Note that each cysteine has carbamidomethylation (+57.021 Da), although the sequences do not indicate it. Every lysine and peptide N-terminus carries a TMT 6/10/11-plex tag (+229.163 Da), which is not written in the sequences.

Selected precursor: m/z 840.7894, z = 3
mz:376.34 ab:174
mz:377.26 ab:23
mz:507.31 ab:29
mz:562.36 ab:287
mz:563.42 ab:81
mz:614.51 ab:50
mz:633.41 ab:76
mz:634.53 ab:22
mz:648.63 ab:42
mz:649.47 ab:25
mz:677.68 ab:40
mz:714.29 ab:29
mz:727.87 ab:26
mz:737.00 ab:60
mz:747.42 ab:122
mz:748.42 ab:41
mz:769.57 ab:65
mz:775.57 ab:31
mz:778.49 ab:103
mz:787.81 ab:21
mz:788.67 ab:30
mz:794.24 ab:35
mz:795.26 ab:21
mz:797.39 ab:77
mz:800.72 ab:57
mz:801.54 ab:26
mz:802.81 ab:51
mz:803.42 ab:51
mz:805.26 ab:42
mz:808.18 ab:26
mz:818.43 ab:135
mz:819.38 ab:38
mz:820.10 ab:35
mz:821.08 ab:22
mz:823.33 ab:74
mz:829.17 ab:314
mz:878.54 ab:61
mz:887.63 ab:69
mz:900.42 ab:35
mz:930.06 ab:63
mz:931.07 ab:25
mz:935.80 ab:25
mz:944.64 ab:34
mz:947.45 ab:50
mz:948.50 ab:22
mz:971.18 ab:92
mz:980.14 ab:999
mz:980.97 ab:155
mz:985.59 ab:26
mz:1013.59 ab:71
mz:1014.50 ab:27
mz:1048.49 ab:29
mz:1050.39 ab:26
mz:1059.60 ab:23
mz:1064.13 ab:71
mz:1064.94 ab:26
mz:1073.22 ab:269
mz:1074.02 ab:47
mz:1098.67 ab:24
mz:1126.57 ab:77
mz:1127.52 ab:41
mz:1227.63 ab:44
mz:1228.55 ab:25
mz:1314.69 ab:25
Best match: INT[Formyl]QWLLTSGTTEANAWK
Match confidence: fairly high
Calculated mass: 2519.3426 Da
From protein: Streptavidin (P22629)
Protein positions: 128-145
Species: Streptomyces avidinii
Order not fixed by the main ion series: I1-W5, G10-T11
Fragment ions: 376.34 y1+ | 562.36 y2+ | 633.41 y3+ | 747.42 y4+ | 818.43 y5+ | 947.45 y6+ | 1048.49 y7+ | 900.42 b5+ | 1013.59 b6+ | 1126.57 b7+ | 1227.63 b8+ | 1314.69 b9+ | 737.00 b11++ | 980.14 b16++ | 1073.22 b17++ | 778.49 b12-H2O++ | 971.18 b16-H2O++ | 377.26 y1+ isotope | 563.42 y2+ isotope | 634.53 y3+ isotope | 748.42 y4+ isotope | 819.38 y5+ isotope | 948.50 y6+ isotope | 1014.50 b6+ isotope | 1127.52 b7+ isotope | 1228.55 b8+ isotope

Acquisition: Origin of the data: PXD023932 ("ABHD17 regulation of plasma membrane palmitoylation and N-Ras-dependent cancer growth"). The sample was sourced from Homo sapiens. Conditions of this sample: strain: OCI-AML3; material: cells. Digestion of the proteins employed trypsin. Dissociation method: CID. Low-resolution MS/MS; allow 0.5 m/z on fragment masses.